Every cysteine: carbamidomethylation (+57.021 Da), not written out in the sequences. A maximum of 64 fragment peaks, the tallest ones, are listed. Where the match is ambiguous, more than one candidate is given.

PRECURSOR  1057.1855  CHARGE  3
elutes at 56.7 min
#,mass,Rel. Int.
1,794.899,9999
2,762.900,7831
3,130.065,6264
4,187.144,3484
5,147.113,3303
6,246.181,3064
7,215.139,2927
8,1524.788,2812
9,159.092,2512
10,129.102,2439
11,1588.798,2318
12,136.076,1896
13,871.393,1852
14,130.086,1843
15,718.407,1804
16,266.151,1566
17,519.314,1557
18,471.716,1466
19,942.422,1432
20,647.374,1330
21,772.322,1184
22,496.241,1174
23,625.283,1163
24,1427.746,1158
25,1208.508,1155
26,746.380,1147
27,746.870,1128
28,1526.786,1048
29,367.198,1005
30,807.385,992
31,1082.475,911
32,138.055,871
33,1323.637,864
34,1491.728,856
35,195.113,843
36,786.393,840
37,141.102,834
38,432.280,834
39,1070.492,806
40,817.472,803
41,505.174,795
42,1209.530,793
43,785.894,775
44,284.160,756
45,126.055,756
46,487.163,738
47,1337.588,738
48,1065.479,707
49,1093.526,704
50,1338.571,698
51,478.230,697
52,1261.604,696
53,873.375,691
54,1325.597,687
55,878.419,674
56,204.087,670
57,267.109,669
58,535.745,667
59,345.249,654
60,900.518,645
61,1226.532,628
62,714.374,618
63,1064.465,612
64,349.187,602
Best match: TLYSLNCTEWSLLPPATEEM[Oxidation]VAQSSVVK
Reliability: fairly high
Mods: oxidation on M20
Formula: C139H221N33O47S2
Error: -0.4 ppm
Source protein: Radial spoke head protein 9 homolog (RSPH9, Q9H1X1)
Position in protein: 73-100
Taxon: Homo sapiens
Measured neutral mass: 3168.535 Da
Identified fragments:
y(15) 2+ 794.899
y(15)-CH4SO 2+ 762.900
a(2) 187.144
y(1) 147.113
y(2) 246.181
b(2) 215.139
y(15)-CH4SO 1524.788
imm(W) 159.092
y(1)-H2O 129.102
y(15) 1588.798
imm(Y) 136.076
y(1)-NH3 130.086
y(7) 718.407
int(PPA) 266.151
y(5) 519.314
y(6) 647.374
int(PPATE) 496.241
int(PPATEE) 625.283
y(14)-CH4SO 1427.746
y(14) 2+ 746.380
int(PPAT) 367.198
b(9) 1082.475
y(12) 1323.637
y(14) 1491.728
int(PP) 195.113
y(15)-NH3 2+ 786.393
y(4) 432.280
y(8) 817.472
int(NCTE) 505.174
y(15)-H2O 2+ 785.894
b(11)-H2O 1337.588
b(11)-NH3 1338.571
int(YSLN) 478.230
y(3) 345.249
y(9)-CH4SO 900.518
y(14)-CH4SO 2+ 714.374
b(9)-H2O 1064.465

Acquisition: This sample is of Homo sapiens origin. Sample details: material: ejaculated spermatozoa. Digestion of the proteins employed trypsin. The peptide ions were fragmented by HCD.